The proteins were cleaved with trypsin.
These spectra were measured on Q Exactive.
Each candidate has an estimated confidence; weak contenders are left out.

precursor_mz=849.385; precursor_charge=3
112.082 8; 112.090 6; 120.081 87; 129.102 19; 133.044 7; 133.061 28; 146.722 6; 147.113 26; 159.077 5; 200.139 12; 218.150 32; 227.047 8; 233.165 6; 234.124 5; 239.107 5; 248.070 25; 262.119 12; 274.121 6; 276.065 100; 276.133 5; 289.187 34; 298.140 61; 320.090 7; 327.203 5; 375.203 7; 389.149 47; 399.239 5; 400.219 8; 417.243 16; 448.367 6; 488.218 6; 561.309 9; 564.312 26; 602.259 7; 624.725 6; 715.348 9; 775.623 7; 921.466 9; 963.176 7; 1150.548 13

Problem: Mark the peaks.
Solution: y1 +K (147.113) | y2 +A (218.150) | y3 +A (289.187) | y4 +Q (417.243) | y5 +F (564.312) | y8 +DEL (921.466) | y10 +ND (1150.548) | b2 +DC[Carbamidomethyl] (276.065) | b3 +I (389.149) | b4 +V (488.218) | b5 +N (602.259) | b6 +I (715.348) | y1-H2O (129.102) | y2-H2O (200.139) | y4-NH3 (400.219) | a2 (248.070) | GGF internal (262.119) | C[Carbamidomethyl]I internal (274.121) | FQ internal (276.133) | IVN internal (327.203) | IGGF internal (375.203) | imm F (120.081) | imm C(cam) (133.044)

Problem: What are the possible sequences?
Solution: DC[Carbamidomethyl]IVNIGGFLC[Carbamidomethyl]M[Oxidation]NDDELFQAAK
Conf.: very strong, 99%
Close rivals: none